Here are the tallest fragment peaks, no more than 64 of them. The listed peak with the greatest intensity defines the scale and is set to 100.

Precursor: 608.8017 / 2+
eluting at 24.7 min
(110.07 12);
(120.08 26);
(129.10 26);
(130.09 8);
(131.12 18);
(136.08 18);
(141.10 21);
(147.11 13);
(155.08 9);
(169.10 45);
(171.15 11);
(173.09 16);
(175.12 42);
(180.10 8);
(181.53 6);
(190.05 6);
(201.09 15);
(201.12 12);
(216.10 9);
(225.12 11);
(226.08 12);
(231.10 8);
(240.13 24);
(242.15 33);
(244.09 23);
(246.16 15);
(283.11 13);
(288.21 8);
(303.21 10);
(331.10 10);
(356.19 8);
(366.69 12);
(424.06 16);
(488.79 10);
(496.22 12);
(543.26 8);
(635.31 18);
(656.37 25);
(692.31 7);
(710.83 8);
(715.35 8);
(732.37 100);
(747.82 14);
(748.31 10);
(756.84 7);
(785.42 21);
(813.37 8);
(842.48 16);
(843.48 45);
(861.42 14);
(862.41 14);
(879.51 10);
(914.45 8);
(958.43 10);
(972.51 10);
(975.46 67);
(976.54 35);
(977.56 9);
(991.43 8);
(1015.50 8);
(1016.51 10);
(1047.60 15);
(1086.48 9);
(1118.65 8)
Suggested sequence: IQNEPPFSER, probability 0.99
Modifications: none | Formula: C53H81N15O18 | Calculated mass: 1215.5884 Da | Share of listed intensity explained: 33% | Backbone bonds with an ion: 5 of 9 | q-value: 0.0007 | Protein: Nuclear pore complex protein Nup98-Nup96 (Nup98-96, Q9VCH5) | Location: 1943-1952 | Protein's organism: Drosophila melanogaster | Precursor neutral mass: 1215.589 Da | Stretches of unproven order: I1-Q2, P6-E9
Ion assignments: 732.37 -> y6, 975.46 -> y8, 175.12 -> y1, 242.15 -> b2, 120.08 -> immonium F, 635.31 -> y5, 861.42 -> y7, 366.69 -> y6++, 225.12 -> b2-NH3, 958.43 -> y8-NH3, 356.19 -> b3, 715.35 -> y6-NH3, 543.26 -> y9-H2O++

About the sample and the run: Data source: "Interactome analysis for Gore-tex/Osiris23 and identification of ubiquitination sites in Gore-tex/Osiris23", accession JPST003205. Sample source (organism): Drosophila melanogaster. The sample: strain: Schneider 2 (S2) cells; material: cultured cells; medium: Sf-900II serum-free medium. Protein cleavage by trypsin.